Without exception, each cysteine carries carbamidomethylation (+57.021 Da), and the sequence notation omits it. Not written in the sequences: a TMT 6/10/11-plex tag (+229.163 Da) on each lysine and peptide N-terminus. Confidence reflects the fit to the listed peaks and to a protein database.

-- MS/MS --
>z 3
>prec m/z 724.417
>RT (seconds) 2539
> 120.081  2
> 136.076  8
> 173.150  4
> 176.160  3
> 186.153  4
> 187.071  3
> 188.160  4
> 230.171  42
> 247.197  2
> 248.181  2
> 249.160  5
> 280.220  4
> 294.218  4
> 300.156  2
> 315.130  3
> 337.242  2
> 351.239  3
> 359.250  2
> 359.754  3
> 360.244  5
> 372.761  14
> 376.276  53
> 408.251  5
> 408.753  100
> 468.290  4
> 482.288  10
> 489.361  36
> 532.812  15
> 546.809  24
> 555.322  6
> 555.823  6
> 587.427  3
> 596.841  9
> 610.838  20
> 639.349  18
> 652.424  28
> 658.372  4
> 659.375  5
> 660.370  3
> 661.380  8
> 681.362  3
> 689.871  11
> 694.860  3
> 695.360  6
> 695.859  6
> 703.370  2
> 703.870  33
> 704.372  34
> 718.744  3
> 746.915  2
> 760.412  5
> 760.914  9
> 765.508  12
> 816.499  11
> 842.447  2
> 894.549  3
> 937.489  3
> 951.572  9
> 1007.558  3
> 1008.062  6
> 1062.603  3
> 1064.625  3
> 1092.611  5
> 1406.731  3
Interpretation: KNDFEQGELYLK, almost certain, 99%
Formula: C91[13C]12H162N19[15N]3O28
Theoretical neutral mass: 2170.2243 Da
Cleavages seen: 11 of 11
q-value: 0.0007
Protein: Serine beta-lactamase-like protein LACTB, mitochondrial (Lactb, Q9EP89)
Position in protein: 288-299
Taxon: Mus musculus
Residues the ladder does not order: none
Fragment annotation: 120.081 -> F immonium, 136.076 -> Y immonium, 187.071 -> internal GE, 230.171 -> whole tag, 294.218 -> b1^2, 300.156 -> internal GEL, 315.130 -> internal EQG, 351.239 -> b2^2, 359.250 -> y1-NH3, 376.276 -> y1, 408.753 -> b3^2, 482.288 -> b4^2, 489.361 -> y2, 546.809 -> b5^2, 587.427 -> b1, 610.838 -> b6^2, 639.349 -> b7^2, 652.424 -> y3, 694.860 -> b8-H2O^2, 695.360 -> b8-NH3^2, 695.859 -> b8-NH3^2 M+1, 703.870 -> b8^2, 704.372 -> b8^2 M+1, 718.744 -> p-NH3^3, 760.412 -> b9^2, 760.914 -> b9^2 M+1, 765.508 -> y4, 816.499 -> b3, 894.549 -> y5, 951.572 -> y6, 1062.603 -> y7-NH3, 1092.611 -> b5, 1406.731 -> b8

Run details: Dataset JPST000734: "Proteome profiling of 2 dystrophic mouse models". The sample derives from Mus musculus. Sample details: strain: C57BL/6 background; material: tibialis anterior muscle; health: mixed: healthy and Duchenne muscular dystrophy models; time: 80 weeks of age; multiplexed genotypes: wild type, mdx, mdx52 (3 mice each); fraction: IEF fraction 67. The digest was prepared with trypsin. MS/MS on Q Exactive, fragmentation by HCD.